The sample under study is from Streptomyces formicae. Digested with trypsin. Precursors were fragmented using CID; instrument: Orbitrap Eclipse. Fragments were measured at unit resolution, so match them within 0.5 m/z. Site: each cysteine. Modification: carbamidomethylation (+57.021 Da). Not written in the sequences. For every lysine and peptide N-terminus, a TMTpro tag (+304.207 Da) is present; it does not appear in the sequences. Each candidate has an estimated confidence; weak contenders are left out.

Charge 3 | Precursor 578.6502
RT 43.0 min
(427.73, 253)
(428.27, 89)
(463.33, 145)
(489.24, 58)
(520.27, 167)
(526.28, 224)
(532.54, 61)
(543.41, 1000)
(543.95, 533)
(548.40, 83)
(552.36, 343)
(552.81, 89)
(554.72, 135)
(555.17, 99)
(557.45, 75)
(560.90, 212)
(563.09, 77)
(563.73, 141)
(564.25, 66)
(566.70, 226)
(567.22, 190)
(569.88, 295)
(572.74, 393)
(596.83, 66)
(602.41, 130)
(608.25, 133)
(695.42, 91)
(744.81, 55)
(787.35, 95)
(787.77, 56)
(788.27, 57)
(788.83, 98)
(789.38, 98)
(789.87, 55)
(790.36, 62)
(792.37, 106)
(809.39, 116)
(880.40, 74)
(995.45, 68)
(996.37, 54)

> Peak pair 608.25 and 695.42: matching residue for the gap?
That is a gap of 87.17, so it matches serine (S) (residue mass 87.03).

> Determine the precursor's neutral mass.
Applying (m/z − 1.00728) × 3 yields 1732.929 Da.

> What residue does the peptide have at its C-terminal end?
The residue is arginine (R).

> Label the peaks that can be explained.
572.74  precursor-H2O 3+
427.73  b5 2+
566.70  y11 2+
520.27  b7 2+
463.33  b6 2+
563.73  b8 2+
608.25  y6
602.41  b3
809.39  y8
792.37  y8-NH3
695.42  y7
880.40  y9
995.45  y10
744.81  b12 2+
996.37  y10 M+1

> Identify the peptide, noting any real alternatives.
#1 ALLHDANSPAHGAR (0.99)